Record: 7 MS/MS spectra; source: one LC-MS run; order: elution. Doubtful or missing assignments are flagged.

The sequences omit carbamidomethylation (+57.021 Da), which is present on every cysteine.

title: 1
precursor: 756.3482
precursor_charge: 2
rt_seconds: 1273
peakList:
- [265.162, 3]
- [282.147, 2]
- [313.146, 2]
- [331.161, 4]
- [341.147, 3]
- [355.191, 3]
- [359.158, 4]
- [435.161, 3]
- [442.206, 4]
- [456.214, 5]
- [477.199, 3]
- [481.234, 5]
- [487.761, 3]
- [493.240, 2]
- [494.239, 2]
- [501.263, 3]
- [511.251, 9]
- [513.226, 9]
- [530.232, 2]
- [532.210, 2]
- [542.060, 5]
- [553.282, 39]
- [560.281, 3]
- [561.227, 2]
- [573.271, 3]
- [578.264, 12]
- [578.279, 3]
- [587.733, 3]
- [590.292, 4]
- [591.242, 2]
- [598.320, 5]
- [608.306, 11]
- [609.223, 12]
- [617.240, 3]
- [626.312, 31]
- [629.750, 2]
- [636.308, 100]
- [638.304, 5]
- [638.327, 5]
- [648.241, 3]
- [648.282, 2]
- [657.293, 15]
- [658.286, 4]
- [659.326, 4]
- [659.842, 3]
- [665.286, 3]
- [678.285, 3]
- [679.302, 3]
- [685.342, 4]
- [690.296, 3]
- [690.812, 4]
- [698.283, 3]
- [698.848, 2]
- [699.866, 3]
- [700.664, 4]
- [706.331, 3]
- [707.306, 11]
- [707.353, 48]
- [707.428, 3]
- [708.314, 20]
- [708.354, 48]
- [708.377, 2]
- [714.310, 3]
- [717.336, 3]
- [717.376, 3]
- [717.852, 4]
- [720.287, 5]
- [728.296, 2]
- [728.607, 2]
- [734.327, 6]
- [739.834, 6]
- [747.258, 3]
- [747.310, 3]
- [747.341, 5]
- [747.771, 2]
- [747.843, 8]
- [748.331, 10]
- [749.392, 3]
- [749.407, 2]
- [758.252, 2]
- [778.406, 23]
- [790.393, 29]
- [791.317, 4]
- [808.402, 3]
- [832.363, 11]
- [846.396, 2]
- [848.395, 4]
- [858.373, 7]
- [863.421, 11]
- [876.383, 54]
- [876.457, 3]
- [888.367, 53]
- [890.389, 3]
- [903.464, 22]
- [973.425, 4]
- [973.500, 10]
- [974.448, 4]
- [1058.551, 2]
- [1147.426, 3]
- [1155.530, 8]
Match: TPKDS[+79.9663]PGIPPSAGAH (0.95)
Monoisotopic mass: 1510.6817 Da; Error: +0.1 ppm; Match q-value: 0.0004; Order not fixed by the main ion series: T1-P2, K3-S5, P6-G7, S11-H15
Fragment matches:
m/z 435.161: int. S[+79.9663]PGI
m/z 442.206: y5+
m/z 511.251: b5-H3PO4+
m/z 608.306: b6-H3PO4+
m/z 609.223: b5+
m/z 636.308: y7+
m/z 648.282: y13-H2O++
m/z 657.293: y13++
m/z 707.353: p-H3PO4++
m/z 747.341: p-H2O++
m/z 747.843: p-NH3++
m/z 749.392: y8+
m/z 778.406: b8-H3PO4+
m/z 858.373: b8-H2O+
m/z 876.383: b8+
m/z 903.464: y10+
m/z 973.425: b9+

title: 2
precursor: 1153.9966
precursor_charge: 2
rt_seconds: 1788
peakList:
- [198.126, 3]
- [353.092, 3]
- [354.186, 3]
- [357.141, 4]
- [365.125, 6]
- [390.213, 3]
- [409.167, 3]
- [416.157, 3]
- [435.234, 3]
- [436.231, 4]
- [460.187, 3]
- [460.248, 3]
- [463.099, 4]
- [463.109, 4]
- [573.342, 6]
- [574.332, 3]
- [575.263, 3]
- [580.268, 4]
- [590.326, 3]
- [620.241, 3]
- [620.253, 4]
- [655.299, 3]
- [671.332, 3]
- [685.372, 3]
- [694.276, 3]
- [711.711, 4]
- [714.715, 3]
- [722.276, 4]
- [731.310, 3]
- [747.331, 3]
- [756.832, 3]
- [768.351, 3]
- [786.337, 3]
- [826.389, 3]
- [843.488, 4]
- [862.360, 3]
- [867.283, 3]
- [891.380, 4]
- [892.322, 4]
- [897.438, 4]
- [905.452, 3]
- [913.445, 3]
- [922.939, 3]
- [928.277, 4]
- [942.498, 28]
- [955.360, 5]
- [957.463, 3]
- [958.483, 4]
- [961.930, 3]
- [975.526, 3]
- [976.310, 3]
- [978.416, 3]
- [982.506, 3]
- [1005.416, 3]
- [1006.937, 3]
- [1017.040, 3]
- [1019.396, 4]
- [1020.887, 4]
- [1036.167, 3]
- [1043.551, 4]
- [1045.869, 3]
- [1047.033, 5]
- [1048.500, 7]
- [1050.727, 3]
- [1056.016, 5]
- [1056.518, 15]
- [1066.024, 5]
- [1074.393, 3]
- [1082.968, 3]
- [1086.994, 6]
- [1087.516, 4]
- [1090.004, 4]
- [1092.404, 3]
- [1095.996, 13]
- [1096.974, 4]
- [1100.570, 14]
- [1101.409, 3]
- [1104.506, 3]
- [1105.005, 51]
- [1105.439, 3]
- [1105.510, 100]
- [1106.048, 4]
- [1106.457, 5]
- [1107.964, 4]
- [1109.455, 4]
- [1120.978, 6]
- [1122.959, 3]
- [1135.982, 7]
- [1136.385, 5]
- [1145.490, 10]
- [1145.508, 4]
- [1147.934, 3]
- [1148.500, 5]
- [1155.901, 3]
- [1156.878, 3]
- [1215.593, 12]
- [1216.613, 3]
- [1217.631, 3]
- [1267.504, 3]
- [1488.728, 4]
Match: S[+79.9663]KS[+79.9663]PASTSSVN[+0.9840]GTPGSQLSTPR (0.90)
Monoisotopic mass: 2305.9829 Da; Error: -1.8 ppm; Order not fixed by the main ion series: S1-S3, P4-T7, S8-V10, P14-Q17, S19-R22
Fragment matches:
m/z 198.126: b2-H3PO4+
m/z 365.125: b3-H3PO4+
m/z 460.248: y4+
m/z 463.099: b3+
m/z 573.342: y5+
m/z 620.241: b6-H3PO4+
m/z 922.939: y19++
m/z 942.498: y9+
m/z 957.463: y20-H3PO4++
m/z 976.310: b9-NH3+
m/z 1043.551: y10+
m/z 1074.393: b10-H2O+
m/z 1092.404: b10+
m/z 1100.570: y11+
m/z 1105.005: p-H3PO4++
m/z 1105.510: p-H3PO4++ M+1
m/z 1109.455: b11-H3PO4+
m/z 1145.490: p-NH3++
m/z 1215.593: y12+
m/z 1267.504: b13-H3PO4+
m/z 1488.728: y15+

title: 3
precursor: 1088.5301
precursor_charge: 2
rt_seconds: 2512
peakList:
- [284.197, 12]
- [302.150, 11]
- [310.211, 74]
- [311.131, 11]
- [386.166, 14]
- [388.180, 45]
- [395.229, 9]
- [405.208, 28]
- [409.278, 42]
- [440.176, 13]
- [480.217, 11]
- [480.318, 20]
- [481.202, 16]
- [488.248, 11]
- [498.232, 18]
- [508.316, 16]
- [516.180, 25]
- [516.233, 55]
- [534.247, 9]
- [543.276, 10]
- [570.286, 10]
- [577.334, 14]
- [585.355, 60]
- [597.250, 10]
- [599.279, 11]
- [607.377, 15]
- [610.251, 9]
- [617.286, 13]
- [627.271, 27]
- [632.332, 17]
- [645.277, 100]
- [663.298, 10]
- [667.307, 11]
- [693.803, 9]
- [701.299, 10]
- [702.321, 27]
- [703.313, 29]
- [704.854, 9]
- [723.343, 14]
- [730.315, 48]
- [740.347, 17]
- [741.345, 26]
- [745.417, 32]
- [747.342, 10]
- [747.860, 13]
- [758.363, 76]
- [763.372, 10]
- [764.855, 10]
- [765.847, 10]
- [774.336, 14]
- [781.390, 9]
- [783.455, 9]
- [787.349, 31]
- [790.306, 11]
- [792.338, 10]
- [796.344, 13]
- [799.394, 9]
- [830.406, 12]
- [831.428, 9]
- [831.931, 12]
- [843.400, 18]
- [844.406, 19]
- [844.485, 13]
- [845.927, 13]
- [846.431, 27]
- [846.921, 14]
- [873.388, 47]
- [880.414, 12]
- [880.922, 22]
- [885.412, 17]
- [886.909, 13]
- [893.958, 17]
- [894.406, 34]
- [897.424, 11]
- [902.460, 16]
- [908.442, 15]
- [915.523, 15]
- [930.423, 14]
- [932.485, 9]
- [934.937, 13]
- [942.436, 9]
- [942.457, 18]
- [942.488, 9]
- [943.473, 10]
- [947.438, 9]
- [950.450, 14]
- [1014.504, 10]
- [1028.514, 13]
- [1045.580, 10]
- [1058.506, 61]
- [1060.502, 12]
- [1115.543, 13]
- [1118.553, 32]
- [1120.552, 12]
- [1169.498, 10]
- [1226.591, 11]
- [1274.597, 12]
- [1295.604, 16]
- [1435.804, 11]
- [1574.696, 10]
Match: STAQQELDGKPAS[+79.9663]PTPVIVAS (0.98)
Monoisotopic mass: 2175.0460 Da; Error: -0.2 ppm; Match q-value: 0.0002; Order not fixed by the main ion series: S1-Q4, P11-A12, P14-T15, P16-V17, I18-S21
Fragment matches:
m/z 284.197: int. IVA
m/z 310.211: int. PVI
m/z 386.166: int. QQE
m/z 388.180: b4+
m/z 395.229: int. PTPV
m/z 409.278: int. PVIV
m/z 480.318: int. PVIVA
m/z 498.232: b5-H2O+
m/z 516.233: b5+
m/z 585.355: y6+
m/z 607.377: int. PTPVIV
m/z 617.286: a6+
m/z 627.271: b6-H2O+
m/z 645.277: b6+
m/z 740.347: b7-H2O+
m/z 741.345: b7-NH3+
m/z 758.363: b7+
m/z 783.455: y8+
m/z 787.349: b15-H2O++
m/z 796.344: b15++
m/z 873.388: b8+
m/z 885.412: b17-H2O++
m/z 894.406: b17++
m/z 930.423: b9+
m/z 942.436: b18-NH3++
m/z 950.450: y9+
m/z 1058.506: b10+
m/z 1118.553: y11+
m/z 1226.591: b12+
m/z 1295.604: b13-H3PO4+

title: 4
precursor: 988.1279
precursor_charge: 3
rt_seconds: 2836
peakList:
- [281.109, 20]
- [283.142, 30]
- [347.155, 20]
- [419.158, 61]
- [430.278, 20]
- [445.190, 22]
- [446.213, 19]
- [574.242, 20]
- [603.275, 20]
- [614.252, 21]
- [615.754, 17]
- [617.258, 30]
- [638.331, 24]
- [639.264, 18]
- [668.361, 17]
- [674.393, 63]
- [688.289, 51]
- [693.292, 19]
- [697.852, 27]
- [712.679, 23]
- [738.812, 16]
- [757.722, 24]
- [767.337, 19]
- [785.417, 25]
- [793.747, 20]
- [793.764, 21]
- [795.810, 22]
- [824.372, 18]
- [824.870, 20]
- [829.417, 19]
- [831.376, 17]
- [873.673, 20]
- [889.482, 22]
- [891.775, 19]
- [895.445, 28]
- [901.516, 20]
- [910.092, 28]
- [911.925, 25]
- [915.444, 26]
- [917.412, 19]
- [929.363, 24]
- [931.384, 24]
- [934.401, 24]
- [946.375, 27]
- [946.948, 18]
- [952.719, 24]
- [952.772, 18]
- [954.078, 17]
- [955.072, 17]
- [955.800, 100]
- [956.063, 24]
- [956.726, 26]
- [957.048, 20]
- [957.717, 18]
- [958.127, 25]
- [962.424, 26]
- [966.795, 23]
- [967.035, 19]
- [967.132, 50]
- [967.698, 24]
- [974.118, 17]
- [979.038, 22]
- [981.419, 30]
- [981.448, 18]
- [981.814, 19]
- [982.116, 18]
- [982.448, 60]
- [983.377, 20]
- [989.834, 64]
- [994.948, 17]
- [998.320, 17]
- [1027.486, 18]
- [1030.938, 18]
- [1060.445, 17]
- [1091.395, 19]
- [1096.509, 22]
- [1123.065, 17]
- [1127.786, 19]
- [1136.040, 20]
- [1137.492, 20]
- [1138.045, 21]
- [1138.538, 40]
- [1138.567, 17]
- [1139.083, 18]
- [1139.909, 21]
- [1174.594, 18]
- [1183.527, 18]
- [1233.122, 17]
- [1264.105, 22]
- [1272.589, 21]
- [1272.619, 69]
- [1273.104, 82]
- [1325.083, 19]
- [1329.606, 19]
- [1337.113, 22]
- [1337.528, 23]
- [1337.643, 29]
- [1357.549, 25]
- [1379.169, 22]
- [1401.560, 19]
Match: M[+15.9949]AAEPTAPLSHSASSDPADRLS[+79.9663]PFLAAR (0.45); else something else (0.55)
Fragment matches:
m/z 419.158: b4+
m/z 430.278: y4+
m/z 617.258: b6+
m/z 674.393: y6+
m/z 688.289: b7+
m/z 767.337: b8-H2O+
m/z 824.372: y7-NH3+
m/z 824.870: b17-H2O++
m/z 911.925: y17-H2O++
m/z 966.795: p-CH4SO+++
m/z 967.132: p-CH4SO+++ M+1
m/z 982.116: p-H2O+++
m/z 982.448: p-NH3+++
m/z 1138.045: y21++
m/z 1138.538: y21++ M+1
m/z 1264.105: y24-NH3++
m/z 1272.619: y24++
m/z 1337.113: y25++

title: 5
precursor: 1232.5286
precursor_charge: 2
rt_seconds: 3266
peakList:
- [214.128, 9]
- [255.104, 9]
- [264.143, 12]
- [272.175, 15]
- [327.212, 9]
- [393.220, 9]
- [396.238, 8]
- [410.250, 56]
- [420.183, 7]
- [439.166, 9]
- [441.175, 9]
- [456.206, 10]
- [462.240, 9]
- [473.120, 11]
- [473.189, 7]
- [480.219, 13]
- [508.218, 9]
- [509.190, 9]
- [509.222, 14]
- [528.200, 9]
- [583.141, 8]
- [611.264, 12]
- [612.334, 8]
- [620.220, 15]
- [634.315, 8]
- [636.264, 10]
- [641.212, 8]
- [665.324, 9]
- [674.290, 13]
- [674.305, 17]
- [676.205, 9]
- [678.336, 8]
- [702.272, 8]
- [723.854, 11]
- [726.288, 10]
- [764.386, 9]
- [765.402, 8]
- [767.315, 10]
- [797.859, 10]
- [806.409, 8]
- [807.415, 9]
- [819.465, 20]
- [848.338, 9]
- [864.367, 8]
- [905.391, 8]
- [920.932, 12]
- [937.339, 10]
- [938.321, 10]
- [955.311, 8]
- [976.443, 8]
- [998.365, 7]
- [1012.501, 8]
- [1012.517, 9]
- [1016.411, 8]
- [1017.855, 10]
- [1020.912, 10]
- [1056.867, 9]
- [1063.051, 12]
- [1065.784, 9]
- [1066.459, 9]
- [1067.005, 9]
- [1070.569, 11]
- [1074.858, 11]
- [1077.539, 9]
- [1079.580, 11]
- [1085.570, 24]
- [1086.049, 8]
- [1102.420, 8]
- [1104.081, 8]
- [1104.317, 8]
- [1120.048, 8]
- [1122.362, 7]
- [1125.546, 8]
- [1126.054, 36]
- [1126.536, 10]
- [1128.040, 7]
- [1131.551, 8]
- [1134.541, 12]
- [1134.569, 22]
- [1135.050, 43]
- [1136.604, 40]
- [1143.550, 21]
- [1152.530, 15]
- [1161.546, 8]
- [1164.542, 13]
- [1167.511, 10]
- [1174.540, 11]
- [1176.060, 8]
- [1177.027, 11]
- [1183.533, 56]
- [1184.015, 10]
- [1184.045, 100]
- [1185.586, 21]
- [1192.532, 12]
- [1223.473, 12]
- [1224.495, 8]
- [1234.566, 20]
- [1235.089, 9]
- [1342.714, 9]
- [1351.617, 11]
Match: GRLT[+79.9663]PSPDIIVLSDNEAS[+79.9663]S[+79.9663]PR (0.40); else GRLT[+79.9663]PSPDIIVLS[+79.9663]DNEASS[+79.9663]PR (0.20); else something else (0.40)
These differ only in where the modification sits.
Fragment matches under the best match:
m/z 214.128: b2+
m/z 272.175: y2+
m/z 327.212: b3+
m/z 410.250: b4-H3PO4+
m/z 439.166: y3+
m/z 508.218: b4+
m/z 674.305: b6-H2O+
m/z 764.386: b14-NH3++
m/z 806.409: b8-H3PO4+
m/z 920.932: b17-H2O++
m/z 937.339: y8-H3PO4+
m/z 1104.317: y9-H2O+
m/z 1122.362: y9+
m/z 1183.533: p-H3PO4++
m/z 1342.714: b12+

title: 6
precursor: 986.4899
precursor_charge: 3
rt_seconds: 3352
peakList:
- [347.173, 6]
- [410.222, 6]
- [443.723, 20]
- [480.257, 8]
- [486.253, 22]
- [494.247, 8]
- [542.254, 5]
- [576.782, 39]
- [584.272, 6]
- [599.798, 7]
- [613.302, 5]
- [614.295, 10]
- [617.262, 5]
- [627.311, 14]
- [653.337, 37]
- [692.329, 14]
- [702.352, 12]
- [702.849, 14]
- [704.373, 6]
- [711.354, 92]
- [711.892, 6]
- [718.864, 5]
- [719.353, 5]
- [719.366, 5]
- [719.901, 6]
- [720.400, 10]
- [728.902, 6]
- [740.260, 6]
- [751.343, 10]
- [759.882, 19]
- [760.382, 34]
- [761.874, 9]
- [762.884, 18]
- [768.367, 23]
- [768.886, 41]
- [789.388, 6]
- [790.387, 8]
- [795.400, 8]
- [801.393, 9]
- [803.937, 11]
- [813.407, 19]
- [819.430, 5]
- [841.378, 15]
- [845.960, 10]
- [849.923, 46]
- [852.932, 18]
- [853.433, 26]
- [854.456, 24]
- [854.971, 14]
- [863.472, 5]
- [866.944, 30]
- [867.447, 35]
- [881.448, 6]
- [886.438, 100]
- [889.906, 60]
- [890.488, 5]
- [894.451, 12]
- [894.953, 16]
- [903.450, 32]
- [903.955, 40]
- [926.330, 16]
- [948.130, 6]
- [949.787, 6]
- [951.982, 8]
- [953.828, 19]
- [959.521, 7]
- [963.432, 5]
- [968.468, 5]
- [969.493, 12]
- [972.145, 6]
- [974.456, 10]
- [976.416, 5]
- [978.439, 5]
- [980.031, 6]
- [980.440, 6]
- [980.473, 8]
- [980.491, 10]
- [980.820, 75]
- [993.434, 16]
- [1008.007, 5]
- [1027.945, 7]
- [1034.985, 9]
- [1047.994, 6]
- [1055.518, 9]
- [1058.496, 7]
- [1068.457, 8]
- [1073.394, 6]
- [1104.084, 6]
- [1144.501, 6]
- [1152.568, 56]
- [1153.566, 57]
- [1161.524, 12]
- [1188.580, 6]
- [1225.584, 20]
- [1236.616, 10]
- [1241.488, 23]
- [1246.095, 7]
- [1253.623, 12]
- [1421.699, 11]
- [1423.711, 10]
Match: IKDEPPPLS[+79.9663]PAPLTPATPSSLDPFFSR (0.99)
Monoisotopic mass: 2956.4623 Da; Error: -4.9 ppm; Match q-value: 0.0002; Order not fixed by the main ion series: I1-E4, P5-L8, S9-A11, P12-L13, P15-A16, P23-R27
Fragment matches:
m/z 480.257: b9-H3PO4++
m/z 486.253: b4+
m/z 576.782: y10++
m/z 613.302: b11++
m/z 627.311: y11++
m/z 653.337: y5+
m/z 702.352: y13-H2O++
m/z 702.849: y13-NH3++
m/z 711.354: y13++
m/z 719.901: b14-H3PO4++
m/z 720.400: b14-H3PO4++ M+1
m/z 751.343: y6-NH3+
m/z 759.882: b14-H2O++
m/z 760.382: b7-NH3+
m/z 761.874: y14++
m/z 768.367: y6+
m/z 768.886: b14++
m/z 803.937: b16-H3PO4++
m/z 852.932: b16++
m/z 853.433: b16++ M+1
m/z 854.456: b17-H3PO4++
m/z 866.944: y16++
m/z 867.447: y16++ M+1
m/z 881.448: y7+
m/z 890.488: b8+
m/z 894.451: b17-H2O++
m/z 894.953: b17-NH3++
m/z 903.450: b17++
m/z 903.955: b17++ M+1
m/z 951.982: b18++
m/z 953.828: p-H3PO4+++
m/z 959.521: b9-H3PO4+
m/z 968.468: y8+
m/z 980.491: p-H2O+++
m/z 980.820: p-NH3+++
m/z 1055.518: y9+
m/z 1104.084: b22-H3PO4++
m/z 1152.568: y10+
m/z 1153.566: y10+ M+1
m/z 1225.584: b11+
m/z 1236.616: y23++
m/z 1253.623: y11+
m/z 1421.699: y13+

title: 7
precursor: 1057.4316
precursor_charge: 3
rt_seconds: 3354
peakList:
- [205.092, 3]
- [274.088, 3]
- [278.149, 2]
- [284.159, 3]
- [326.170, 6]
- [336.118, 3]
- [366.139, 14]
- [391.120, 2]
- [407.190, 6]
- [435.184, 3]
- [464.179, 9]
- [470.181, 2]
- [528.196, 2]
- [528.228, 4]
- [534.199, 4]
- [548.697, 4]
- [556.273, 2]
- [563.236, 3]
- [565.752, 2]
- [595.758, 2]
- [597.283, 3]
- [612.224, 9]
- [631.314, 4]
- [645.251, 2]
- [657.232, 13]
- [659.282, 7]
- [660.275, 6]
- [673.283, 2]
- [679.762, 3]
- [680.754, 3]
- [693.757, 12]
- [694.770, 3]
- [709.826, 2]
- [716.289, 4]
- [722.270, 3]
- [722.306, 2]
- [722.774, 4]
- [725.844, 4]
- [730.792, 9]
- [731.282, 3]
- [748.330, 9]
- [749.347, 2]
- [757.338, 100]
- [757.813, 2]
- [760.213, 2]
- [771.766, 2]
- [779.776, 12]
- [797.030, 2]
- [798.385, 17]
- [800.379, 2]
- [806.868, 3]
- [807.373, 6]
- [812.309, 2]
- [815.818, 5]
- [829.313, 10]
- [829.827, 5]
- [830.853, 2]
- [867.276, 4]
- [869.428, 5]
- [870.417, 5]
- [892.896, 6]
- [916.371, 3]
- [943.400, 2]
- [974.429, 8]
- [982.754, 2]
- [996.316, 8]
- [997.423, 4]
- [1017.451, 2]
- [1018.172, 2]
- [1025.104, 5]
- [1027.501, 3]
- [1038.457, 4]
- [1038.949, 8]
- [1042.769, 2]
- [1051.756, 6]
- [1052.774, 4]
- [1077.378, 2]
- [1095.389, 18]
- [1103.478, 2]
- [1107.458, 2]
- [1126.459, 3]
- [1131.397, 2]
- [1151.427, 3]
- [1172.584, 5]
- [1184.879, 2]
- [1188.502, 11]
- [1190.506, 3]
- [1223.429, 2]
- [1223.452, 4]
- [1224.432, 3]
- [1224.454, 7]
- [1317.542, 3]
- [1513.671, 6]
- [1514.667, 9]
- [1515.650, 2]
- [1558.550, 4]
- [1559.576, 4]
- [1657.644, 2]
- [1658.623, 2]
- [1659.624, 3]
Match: SPVDES[+79.9663]GDEVQYGDVPVEN[+0.9840]GM[+15.9949]APFFEMK (0.90)
Monoisotopic mass: 3169.2821 Da; Error: -2.9 ppm; Order not fixed by the main ion series: S1-V3, D4-E5, S6-D8, G13-D14, P16-V17, N19-M21, P23-F25, M27-K28
Fragment matches:
m/z 278.149: y2+
m/z 284.159: b3+
m/z 326.170: int. PVE
m/z 336.118: int. YGD
m/z 407.190: y3+
m/z 435.184: int. YGDV
m/z 464.179: int. QYGD
m/z 528.228: b5+
m/z 645.251: int. PVEN[+0.9840]GM[+15.9949]
m/z 659.282: y11++
m/z 748.330: y13-H2O++
m/z 757.338: y13++
m/z 798.385: y6+
m/z 806.868: y14++
m/z 807.373: y14++ M+1
m/z 867.276: b8+
m/z 869.428: y7+
m/z 892.896: y16++
m/z 974.429: y17++
m/z 996.316: b9+
m/z 997.423: b10-H3PO4+
m/z 1038.457: y18++
m/z 1038.949: y18++ M+1
m/z 1051.756: p-NH3+++
m/z 1077.378: b10-H2O+
m/z 1095.389: b10+
m/z 1188.502: y10+
m/z 1223.452: b11+
m/z 1317.542: y11+
m/z 1513.671: y13+
m/z 1514.667: y13+ M+1
m/z 1558.550: b14+
m/z 1657.644: b15+

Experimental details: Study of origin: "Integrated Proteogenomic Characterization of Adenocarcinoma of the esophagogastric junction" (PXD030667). Source organism: Homo sapiens. Digestion was done with trypsin. What were the spectra measured on? autoflex.